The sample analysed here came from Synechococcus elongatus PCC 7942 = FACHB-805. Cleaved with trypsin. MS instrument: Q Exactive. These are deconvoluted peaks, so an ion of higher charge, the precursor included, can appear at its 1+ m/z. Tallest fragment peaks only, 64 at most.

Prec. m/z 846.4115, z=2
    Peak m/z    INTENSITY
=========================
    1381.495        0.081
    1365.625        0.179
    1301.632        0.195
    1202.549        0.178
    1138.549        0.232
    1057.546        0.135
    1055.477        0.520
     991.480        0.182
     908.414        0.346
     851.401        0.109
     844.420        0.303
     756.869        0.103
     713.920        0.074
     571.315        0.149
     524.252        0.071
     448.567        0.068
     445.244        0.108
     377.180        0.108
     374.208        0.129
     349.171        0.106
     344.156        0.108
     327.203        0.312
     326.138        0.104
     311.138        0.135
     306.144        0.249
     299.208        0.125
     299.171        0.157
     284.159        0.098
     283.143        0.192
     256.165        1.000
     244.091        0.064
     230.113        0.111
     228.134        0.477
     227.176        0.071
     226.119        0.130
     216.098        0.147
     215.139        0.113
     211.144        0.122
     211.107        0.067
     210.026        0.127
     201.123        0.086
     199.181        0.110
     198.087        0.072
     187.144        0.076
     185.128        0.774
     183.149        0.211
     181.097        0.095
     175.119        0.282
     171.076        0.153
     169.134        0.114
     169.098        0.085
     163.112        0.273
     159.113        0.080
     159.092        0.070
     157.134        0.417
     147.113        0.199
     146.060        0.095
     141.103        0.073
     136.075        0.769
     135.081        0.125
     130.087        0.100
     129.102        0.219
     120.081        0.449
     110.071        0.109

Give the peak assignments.
- 256.165: b3
- 185.128: b2
- 136.075: Y immonium
- 1055.477: y9
- 120.081: F immonium
- 157.134: a2
- 908.414: y8
- 327.203: b4
- 844.420: y8-CH4SO
- 175.119: y1
- 306.144: int(AAY)
- 1138.549: y10-CH4SO
- 283.143: int(YF-CO)
- 991.480: y9-CH4SO
- 1365.625: y11
- 1202.549: y10
- 311.138: int(YF)
- 299.208: a4
- 851.401: y7

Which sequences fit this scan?
ALAAYFFGSEEAM[+15.9949]IR, 99%

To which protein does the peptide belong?
ATPase (Synpcc7942_0260, Q31RM7), residues 559 to 573; it is shared, with other genes numbering 1.

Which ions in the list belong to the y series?
y1, y7, y8, y9, y10 and y11.

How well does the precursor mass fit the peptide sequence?
Expected m/z 846.4085; deviation +3.5 ppm.

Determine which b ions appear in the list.
b2, b3 and b4.